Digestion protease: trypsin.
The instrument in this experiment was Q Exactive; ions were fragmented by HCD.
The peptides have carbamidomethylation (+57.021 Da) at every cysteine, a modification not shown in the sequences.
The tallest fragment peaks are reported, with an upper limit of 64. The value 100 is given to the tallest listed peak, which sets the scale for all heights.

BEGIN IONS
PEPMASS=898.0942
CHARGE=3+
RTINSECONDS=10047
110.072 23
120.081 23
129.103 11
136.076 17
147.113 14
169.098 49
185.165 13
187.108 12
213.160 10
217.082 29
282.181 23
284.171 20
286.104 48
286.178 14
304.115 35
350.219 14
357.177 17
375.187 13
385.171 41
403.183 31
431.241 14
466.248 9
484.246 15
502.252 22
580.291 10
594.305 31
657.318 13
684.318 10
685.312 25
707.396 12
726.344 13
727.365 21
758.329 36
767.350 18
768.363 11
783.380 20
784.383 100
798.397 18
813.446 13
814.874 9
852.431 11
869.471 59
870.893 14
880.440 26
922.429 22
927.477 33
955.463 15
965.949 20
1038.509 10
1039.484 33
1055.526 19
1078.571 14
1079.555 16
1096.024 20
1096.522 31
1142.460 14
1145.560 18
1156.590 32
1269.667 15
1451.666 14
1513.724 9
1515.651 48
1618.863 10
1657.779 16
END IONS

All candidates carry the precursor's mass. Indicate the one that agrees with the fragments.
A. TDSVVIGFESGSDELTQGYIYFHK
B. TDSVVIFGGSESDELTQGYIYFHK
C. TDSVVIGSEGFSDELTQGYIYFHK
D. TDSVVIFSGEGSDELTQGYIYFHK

Option D.

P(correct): 99%
Marked peaks: immonium H (110.072), immonium F (120.081), y_1-H2O (129.103), immonium Y (136.076), y_1 (147.113), int(SV-H2O) (169.098), int(VI-CO) (185.165), int(SV) (187.108), int(VI) (213.160), b_2 (217.082), y_2 (284.171), b_3-H2O (286.104), int(SVV) (286.178), b_3 (304.115), a_4 (375.187), b_4-H2O (385.171), b_4 (403.183), y_3 (431.241), b_5-H2O (484.246), b_5 (502.252), y_4 (594.305), y_5 (707.396), y_16 2+ (922.429), y_7 (927.477), y_17 2+ (965.949), y_8-NH3 (1038.509), y_18 2+ (1039.484), y_8 (1055.526), y_19 2+ (1096.024), y_19 2+ isotope (1096.522), y_20 2+ (1145.560), y_9 (1156.590), y_10 (1269.667), y_12 (1513.724), y_14 (1657.779)